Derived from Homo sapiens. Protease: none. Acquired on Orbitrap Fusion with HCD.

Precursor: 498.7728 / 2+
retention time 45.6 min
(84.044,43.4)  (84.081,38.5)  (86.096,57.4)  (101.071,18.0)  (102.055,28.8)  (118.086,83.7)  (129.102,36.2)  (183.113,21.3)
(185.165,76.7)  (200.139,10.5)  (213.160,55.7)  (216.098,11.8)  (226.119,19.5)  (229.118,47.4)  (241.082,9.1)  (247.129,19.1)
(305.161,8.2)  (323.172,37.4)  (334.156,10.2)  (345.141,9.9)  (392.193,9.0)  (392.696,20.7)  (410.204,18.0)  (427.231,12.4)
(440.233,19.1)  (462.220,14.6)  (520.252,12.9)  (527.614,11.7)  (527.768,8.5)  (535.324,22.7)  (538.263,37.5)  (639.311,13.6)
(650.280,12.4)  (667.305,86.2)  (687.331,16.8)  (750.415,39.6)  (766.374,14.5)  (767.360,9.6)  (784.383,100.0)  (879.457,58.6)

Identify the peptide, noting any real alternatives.
VLPPQSQEV
Confidence: secure
Alternatives: none

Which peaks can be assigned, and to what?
{"118.086": "y1", "247.129": "y2", "462.220": "y4", "687.331": "y6", "784.383": "y7", "213.160": "b2", "535.324": "b5", "750.415": "b7", "879.457": "b8", "229.118": "y2-18", "766.374": "y7-18", "767.360": "y7-17", "185.165": "a2", "216.098": "internal QS", "226.119": "internal PQ", "323.172": "internal PPQ", "345.141": "internal SQE", "410.204": "internal PPQS", "538.263": "internal PPQSQ", "667.305": "internal PPQSQE", "84.044": "E-18 immonium", "86.096": "L/I immonium", "101.071": "Q immonium", "102.055": "E immonium"}

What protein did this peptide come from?
Oxaloacetate tautomerase FAHD2B, mitochondrial (FAHD2B, Q6P2I3), residues 148 to 156; it is shared, with other genes numbering 1.

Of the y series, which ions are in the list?
y1, y2, y4, y6 and y7.